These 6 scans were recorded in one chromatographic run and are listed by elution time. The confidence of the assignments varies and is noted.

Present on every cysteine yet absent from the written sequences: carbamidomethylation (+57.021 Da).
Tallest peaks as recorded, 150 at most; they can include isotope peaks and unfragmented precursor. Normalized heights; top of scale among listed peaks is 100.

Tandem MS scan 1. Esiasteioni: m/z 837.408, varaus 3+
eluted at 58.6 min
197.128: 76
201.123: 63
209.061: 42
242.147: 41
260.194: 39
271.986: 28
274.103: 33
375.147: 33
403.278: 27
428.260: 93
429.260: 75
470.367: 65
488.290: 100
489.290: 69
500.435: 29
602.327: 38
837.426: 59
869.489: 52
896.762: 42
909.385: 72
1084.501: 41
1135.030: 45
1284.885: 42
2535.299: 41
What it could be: {"AAVTGDTVGDPYKDTAGPAVNPMIK, carrying a sodium ion in place of a proton (+21.982 Da) at an undetermined site": "uncertain, 40%"}
Peak identities:
201.123 → int(VT)
242.147 → b3
260.194 → y2
488.290 → y4
489.290 → y4 isotope
602.327 → y5
869.489 → y8
909.385 → b10
1084.501 → y21^2+
1135.030 → y22^2+

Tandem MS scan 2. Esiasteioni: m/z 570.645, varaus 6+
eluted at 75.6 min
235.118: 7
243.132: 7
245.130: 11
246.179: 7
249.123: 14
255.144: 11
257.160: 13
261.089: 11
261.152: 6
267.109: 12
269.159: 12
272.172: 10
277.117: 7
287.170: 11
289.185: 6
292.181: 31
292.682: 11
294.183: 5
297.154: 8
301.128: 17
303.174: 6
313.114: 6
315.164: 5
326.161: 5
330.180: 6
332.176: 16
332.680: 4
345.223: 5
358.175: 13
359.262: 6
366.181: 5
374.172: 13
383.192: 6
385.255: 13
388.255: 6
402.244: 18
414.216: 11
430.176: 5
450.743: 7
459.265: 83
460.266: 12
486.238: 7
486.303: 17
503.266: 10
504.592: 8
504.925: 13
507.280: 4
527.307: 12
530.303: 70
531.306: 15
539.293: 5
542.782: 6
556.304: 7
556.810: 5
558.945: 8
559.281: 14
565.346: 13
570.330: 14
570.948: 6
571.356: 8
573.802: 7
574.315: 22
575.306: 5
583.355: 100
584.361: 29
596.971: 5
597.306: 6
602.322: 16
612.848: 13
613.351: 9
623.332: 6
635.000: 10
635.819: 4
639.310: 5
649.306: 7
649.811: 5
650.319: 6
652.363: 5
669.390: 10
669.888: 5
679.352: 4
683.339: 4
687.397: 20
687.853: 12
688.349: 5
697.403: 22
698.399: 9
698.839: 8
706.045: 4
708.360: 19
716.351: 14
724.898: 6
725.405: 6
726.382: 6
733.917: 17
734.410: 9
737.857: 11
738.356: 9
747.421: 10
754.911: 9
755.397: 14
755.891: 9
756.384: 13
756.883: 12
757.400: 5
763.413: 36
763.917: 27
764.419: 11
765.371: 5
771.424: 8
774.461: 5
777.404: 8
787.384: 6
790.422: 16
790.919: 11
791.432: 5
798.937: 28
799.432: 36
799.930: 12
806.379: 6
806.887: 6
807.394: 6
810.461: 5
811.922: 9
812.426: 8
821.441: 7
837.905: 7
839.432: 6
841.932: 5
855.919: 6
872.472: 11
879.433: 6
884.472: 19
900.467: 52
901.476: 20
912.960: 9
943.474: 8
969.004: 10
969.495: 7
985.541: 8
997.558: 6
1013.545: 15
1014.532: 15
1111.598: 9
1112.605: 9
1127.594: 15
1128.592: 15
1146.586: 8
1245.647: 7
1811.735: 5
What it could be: {"GGSIPHEVHGLFGGEHVLLKPAVDGTGIIAGGAVR isolated at M+1": "probable, 90%"}
Peak identities:
257.160 → y2-17
287.170 → a4
297.154 → b4-18
315.164 → b4
345.223 → y3
402.244 → y4
459.265 → y5
460.266 → y5 isotope
486.238 → b10^2+
530.303 → y6
531.306 → y6 isotope
542.782 → b11^2+
635.819 → b13-18^2+
737.857 → b15^2+
738.356 → b15^2+ isotope
806.379 → b16^2+
806.887 → b16^2+ isotope
807.394 → b16^2+ 2nd isotope
855.919 → b17^2+
969.004 → b19^2+

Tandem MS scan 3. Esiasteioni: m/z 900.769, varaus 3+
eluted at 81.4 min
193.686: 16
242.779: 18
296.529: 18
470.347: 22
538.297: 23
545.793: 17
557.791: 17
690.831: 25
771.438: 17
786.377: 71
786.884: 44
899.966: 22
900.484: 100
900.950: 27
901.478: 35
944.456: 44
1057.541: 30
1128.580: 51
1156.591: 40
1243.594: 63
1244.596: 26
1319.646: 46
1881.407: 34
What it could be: {"SQSLRPTESGLYHDALGAYDYVTR isolated at M+1": "probable, 90%"}
Peak identities:
538.297 → y4
690.831 → y12^2+
786.377 → b14^2+
786.884 → b14^2+ isotope
944.456 → y8
1057.541 → y9
1128.580 → y10
1156.591 → b11
1243.594 → y11
1244.596 → y11 isotope
1319.646 → b12

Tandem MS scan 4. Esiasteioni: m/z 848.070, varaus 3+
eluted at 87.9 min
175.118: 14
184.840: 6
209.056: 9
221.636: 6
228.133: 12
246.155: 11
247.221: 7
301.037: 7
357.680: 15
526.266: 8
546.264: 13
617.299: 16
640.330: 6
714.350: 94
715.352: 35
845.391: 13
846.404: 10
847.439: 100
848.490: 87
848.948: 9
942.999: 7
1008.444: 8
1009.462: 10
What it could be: {"INSAASLLSW(ox)DQETYMPAGGGEAR isolated at M+2": "probable, 85%"}
Peak identities:
175.118 → y1
228.133 → b2
246.155 → y2
357.680 → y8^2+
526.266 → b6-18
546.264 → y6
617.299 → y7
640.330 → b7-17
714.350 → y8
715.352 → y8 isotope
845.391 → y9
1008.444 → y10

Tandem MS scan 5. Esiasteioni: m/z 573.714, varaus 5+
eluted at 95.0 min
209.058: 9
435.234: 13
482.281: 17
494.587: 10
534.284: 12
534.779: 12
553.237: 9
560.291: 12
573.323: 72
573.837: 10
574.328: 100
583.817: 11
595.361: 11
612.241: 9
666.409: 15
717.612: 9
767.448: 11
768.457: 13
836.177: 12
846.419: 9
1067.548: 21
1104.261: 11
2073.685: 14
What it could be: {"GTLSIAHSIANAYALTIVGGGETALAVHR isolated at M+1": "uncertain, 60%"}
Peak identities:
482.281 → y4
534.284 → y11^2+
560.291 → b12-17^2+
583.817 → y12^2+
595.361 → y5
666.409 → y6
767.448 → y7
768.457 → y7 isotope
1067.548 → y11

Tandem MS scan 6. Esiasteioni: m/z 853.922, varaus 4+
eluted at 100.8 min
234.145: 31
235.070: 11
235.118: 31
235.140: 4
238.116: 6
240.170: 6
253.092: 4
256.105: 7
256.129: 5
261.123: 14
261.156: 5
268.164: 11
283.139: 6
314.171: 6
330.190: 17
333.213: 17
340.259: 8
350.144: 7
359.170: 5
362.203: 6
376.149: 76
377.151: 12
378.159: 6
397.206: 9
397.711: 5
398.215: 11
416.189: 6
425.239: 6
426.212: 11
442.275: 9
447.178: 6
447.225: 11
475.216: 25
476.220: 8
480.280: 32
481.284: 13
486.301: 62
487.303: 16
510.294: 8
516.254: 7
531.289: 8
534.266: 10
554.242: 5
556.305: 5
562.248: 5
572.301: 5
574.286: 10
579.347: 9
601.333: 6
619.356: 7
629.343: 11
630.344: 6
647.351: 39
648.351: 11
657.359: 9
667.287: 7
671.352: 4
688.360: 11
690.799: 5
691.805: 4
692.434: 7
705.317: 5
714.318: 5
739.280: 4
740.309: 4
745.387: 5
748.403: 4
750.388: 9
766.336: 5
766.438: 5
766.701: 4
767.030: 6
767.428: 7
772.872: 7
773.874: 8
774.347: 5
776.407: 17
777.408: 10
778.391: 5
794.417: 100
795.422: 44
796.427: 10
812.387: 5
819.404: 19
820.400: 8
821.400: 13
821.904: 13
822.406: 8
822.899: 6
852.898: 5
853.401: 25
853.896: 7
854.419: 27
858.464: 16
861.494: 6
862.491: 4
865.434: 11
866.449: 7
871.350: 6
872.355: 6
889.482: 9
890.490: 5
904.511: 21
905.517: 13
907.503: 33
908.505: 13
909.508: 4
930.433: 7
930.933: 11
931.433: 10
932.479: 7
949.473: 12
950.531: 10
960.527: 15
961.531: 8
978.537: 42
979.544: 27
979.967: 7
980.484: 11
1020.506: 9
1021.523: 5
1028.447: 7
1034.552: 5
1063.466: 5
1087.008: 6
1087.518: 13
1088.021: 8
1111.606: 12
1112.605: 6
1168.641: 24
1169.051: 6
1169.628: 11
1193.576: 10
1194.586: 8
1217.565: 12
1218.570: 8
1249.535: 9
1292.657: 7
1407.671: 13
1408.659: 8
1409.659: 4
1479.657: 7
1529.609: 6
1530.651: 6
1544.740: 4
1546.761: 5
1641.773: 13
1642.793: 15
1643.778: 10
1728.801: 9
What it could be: {"HPLGELFIAPYDVVMSPHDVCEPDLVFVSK isolated at M+2": "secure, 99%"}
Peak identities:
234.145 → y2
235.118 → b2
253.092 → int(HD)
261.123 → int(PY)
268.164 → int(PLG)
314.171 → int(DVV)
330.190 → b3-18
333.213 → y3
350.144 → int(PHD)
376.149 → int(PYD)
377.151 → int(PYD) isotope
397.206 → int(PLGE)
425.239 → int(PDLV)
447.225 → int(GELF)
475.216 → int(PYDV)
476.220 → int(PYDV) isotope
480.280 → y4
481.284 → y4 isotope
510.294 → int(PLGEL)
516.254 → b5-18
534.266 → b5
574.286 → int(PYDVV)
579.347 → y5
619.356 → a6
629.343 → b6-18
630.344 → b6-18 isotope
647.351 → b6
648.351 → b6 isotope
657.359 → int(PLGELF)
692.434 → y6
772.872 → y13^2+
776.407 → b14^2+
794.417 → b7
795.422 → b7 isotope
796.427 → b7 2nd isotope
812.387 → y14-18^2+
821.400 → y14^2+
821.904 → y14^2+ isotope
822.406 → y14^2+ 2nd isotope
889.482 → b8-18
890.490 → b8-18 isotope
904.511 → y8
905.517 → y8 isotope
907.503 → b8
908.505 → b8 isotope
909.508 → b8 2nd isotope
930.433 → y16^2+
930.933 → y16^2+ isotope
931.433 → y16^2+ 2nd isotope
960.527 → b9-18
961.531 → b9-18 isotope
978.537 → b9
979.544 → b9 isotope
979.967 → y17^2+
1020.506 → y18-18^2+
1087.008 → y19^2+
1087.518 → y19^2+ isotope
1088.021 → y19^2+ 2nd isotope
1193.576 → y10
1194.586 → y10 isotope
1292.657 → y11
1407.671 → y12
1544.740 → y13
1641.773 → y14
1728.801 → y15

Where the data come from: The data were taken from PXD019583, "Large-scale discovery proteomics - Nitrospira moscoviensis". Material from Nitrospira moscoviensis was analysed. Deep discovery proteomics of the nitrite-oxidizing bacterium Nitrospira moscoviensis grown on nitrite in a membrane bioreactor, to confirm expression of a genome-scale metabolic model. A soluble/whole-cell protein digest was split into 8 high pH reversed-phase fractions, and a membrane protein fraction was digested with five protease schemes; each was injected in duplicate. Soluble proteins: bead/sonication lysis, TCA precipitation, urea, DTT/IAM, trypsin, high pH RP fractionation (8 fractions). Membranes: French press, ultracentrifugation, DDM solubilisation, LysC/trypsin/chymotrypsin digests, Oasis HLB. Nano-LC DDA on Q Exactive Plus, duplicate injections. Conditions of this sample: run type: fraction series; strain: M-1; genome: NZ_CP011801.1; material: cells; medium: NOB mineral salts medium with nitrite; setting: membrane bioreactor, steady state; extract: soluble protein fraction, high pH reversed-phase fractionated; fraction: high pH fraction 8. Proteins were digested with trypsin.